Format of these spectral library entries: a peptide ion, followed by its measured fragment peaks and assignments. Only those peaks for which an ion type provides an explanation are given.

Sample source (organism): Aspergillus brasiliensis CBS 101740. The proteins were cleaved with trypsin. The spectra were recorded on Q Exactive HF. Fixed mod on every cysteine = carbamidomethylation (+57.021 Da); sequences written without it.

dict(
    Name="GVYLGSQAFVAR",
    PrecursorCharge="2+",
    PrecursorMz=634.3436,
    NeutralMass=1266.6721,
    peaks=[(120.081, 27, "imm F"), (129.102, 40, "a2+"), (136.076, 100, "imm Y"), (175.118, 19, "y1+"), (320.160, 20, "b3+"), (345.224, 11, "y3+"), (563.324, 10, "y5+"), (778.421, 12, "y7+"), (835.437, 79, "y8+"), (1111.588, 13, "y10+")]
)
Chance of being right: 99%

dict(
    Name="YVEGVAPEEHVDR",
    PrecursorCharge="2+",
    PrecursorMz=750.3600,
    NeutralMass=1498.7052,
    peaks=[(136.076, 63, "imm Y"), (175.119, 14, "y1+"), (187.071, 9, "int(EG)"), (235.144, 88, "a2+"), (263.138, 42, "b2+"), (268.130, 9, "int(VEG-H2O)"), (286.140, 20, "int(VEG)"), (389.217, 7, "y3+"), (392.186, 5, "b3+"), (441.207, 19, "y7++"), (449.203, 23, "b4+"), (476.724, 9, "y8++"), (526.270, 15, "y4+"), (619.297, 10, "b6+"), (655.312, 11, "y5+"), (864.381, 10, "y7-NH3+"), (881.409, 100, "y7+"), (952.449, 77, "y8+"), (1051.514, 14, "y9+"), (1108.541, 36, "y10+"), (1220.548, 7, "y11-NH3+"), (1237.584, 45, "y11+")]
)
Chance of being right: 99%

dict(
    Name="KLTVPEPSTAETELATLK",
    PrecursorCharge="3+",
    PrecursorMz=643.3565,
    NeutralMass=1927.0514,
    peaks=[(145.097, 14, "int(TA-CO)"), (147.112, 34, "y1+"), (157.133, 16, "int(LA-CO)"), (167.081, 13, "int(PS-H2O)"), (173.092, 11, "int(TA)"), (185.091, 22, "int(PS)"), (185.127, 17, "int(LA)"), (187.144, 21, "int(LT-CO)"), (197.128, 52, "int(VP)"), (199.107, 31, "int(PE-CO)"), (201.122, 11, "int(TV)"), (213.086, 11, "int(ET-H2O)"), (215.138, 34, "int(LT)"), (227.102, 62, "int(PE)"), (231.097, 12, "int(ET)"), (260.195, 14, "y2+"), (326.168, 10, "int(VPE)"), (343.231, 15, "b3+"), (357.176, 11, "int(PSTA)"), (361.244, 43, "y3+"), (424.294, 12, "b4-H2O+"), (432.281, 29, "y4+"), (442.299, 65, "b4+"), (545.362, 38, "y5+"), (640.400, 18, "a6+"), (668.397, 100, "b6+"), (674.408, 29, "y6+"), (775.456, 82, "y7+"), (834.469, 19, "b8-H2O+"), (852.471, 13, "b8+"), (886.480, 18, "y8-H2O+"), (904.499, 59, "y8+"), (935.533, 18, "b9-H2O+"), (953.534, 11, "b9+"), (975.531, 33, "y9+"), (1076.579, 21, "y10+"), (1163.601, 15, "y11+")]
)
Chance of being right: 99%